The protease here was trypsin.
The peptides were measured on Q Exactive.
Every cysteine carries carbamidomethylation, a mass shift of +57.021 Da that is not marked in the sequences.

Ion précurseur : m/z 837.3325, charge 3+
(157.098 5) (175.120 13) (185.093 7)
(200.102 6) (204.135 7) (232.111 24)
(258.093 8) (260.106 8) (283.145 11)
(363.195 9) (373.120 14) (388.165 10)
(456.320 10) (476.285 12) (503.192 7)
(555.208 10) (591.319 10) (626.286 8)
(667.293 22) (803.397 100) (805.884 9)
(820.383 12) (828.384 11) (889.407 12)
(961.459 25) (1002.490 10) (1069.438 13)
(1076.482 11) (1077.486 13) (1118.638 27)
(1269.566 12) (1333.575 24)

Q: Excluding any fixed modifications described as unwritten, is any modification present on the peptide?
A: No reportable modification.

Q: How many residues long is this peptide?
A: The peptide has 23 residues.

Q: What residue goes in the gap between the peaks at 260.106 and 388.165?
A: Difference 128.059, in line with glutamine (Q) (residue mass 128.059).

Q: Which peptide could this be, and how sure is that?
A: CVQDCDVAGGDPCDGTPDDLSTR
Confidence: 0.99

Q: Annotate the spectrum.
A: y7+ 803.397; y9+ 961.459; a2+ 232.111; y12+ 1333.575; y12++ 667.293; int. DPC 373.120; y1+ 175.120; y10+ 13C 1077.486; y4+ 476.285; y10+ 1076.482; y5+ 591.319; b3+ 388.165; y3+ 363.195; b2+ 260.106; int. PC 258.093; b4+ 503.192

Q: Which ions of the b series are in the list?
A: b2, b3 and b4.

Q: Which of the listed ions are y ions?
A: y1, y3, y4, y5, y7, y9, y10 and y12.